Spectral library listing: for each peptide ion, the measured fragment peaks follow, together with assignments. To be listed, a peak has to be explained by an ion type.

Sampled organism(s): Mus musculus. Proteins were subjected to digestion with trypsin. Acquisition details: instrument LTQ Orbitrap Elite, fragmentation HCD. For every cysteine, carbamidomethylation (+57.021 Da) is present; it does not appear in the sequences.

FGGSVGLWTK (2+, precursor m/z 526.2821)
120.08 100 imm. F
129.10 16 y1-H2O+
130.09 7 y1-NH3+
147.11 17 y1+
177.10 7 a2+
205.10 20 b2+
248.16 7 y2+
434.23 11 y3+
604.35 7 y5+
703.40 50 y6+
904.48 5 y9+
905.49 6 y9+ iso1
ID confidence: secure, 99%